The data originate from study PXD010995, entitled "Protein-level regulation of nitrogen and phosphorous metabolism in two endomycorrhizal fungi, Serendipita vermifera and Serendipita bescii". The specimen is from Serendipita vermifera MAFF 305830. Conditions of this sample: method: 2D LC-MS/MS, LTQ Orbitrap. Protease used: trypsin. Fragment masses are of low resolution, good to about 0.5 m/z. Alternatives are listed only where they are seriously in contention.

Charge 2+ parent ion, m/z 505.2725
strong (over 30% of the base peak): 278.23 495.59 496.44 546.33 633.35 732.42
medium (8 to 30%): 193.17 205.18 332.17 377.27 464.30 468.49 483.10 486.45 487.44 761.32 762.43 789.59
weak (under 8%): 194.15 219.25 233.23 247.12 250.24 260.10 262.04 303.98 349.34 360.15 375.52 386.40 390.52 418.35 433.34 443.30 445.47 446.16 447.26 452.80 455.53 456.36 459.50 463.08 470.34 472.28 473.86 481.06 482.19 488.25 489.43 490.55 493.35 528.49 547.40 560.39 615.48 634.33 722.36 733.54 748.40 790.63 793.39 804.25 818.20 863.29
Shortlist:
  (cam)-YGVSGTQIK [fair, 80%]
Interpreted peaks: 489.43 [y4], 546.33 [y5], 633.35 [y6], 732.42 [y7], 789.59 [y8], 278.23 [b2], 377.27 [b3], 464.30 [b4], 472.28 [y4-NH3], 615.48 [y6-H2O], 446.16 [b4-H2O], 193.17 [a1], 250.24 [a2], 722.36 [a7], 496.44 [prec-H2O(2+)], 547.40 [y5 iso1], 634.33 [y6 iso1], 733.54 [y7 iso1], 790.63 [y8 iso1]